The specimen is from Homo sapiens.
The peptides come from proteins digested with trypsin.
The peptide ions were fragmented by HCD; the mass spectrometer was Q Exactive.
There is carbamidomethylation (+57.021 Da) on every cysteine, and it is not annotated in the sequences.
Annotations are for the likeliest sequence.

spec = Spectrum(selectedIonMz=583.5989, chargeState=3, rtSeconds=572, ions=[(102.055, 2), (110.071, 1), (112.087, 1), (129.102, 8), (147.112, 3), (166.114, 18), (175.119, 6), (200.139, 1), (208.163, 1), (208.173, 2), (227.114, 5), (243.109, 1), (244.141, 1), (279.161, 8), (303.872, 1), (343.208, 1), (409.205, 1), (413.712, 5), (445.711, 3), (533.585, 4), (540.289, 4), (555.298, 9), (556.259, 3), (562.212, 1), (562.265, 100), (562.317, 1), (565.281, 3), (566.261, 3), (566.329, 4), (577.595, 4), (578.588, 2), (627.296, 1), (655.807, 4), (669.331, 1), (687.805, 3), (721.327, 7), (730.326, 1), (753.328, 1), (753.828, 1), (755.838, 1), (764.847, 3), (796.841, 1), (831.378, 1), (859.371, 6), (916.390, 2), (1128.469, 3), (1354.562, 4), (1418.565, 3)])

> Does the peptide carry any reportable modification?
Yes, record oxidation on M11.

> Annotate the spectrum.
102.055 [immonium E], 112.087 [immonium R-NH3], 166.114 [y2^2], 175.119 [y1], 227.114 [b2-NH3], 244.141 [b2], 279.161 [y4^2], 413.712 [y7-CH4SO^2], 445.711 [y7^2], 540.289 [y4-NH3], 562.265 [precursor-CH4SO^3], 577.595 [precursor-H2O^3], 655.807 [y13-CH4SO^2], 669.331 [y5-NH3], 687.805 [y13^2], 721.327 [y14-CH4SO^2], 730.326 [b8], 753.328 [y14^2], 753.828 [y14^2 iso1], 831.378 [y15^2], 859.371 [b9], 916.390 [b10], 1128.469 [b12-CH4SO], 1354.562 [b14-CH4SO], 1418.565 [b14]

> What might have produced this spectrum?
* SRMGPSGGEGM(ox)EPERR - 0.99